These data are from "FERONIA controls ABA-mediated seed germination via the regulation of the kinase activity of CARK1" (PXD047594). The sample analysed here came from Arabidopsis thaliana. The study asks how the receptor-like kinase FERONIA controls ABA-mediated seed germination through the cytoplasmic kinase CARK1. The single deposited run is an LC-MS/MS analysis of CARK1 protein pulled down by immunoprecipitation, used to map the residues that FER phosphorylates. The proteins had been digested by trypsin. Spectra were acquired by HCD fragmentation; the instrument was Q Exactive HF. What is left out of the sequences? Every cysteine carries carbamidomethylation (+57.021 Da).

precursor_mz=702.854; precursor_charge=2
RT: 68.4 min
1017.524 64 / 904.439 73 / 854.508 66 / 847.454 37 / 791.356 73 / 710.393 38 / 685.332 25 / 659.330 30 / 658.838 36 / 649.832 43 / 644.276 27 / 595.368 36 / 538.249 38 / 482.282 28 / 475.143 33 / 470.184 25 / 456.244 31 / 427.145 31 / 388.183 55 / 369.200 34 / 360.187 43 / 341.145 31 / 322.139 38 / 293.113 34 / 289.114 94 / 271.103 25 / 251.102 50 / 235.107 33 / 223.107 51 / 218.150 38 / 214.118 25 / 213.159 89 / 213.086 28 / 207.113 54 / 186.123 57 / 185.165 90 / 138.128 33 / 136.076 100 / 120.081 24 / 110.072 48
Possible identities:
1. SSNVLIFDN[Ammonia-loss]DVAK, probability 0.70
2. another sequence or form, probability 0.30
Observed mass: 1403.693 Da
Fragment ions: y2 (218.150), y7 (791.356), y8 (904.439), y9 (1017.524), b3 (289.114), b4 (388.183), b3-H2O (271.103), a4 (360.187), int. DN[Ammonia-loss]DV (427.145), int. FDN[Ammonia-loss]D (475.143), imm(F) (120.081)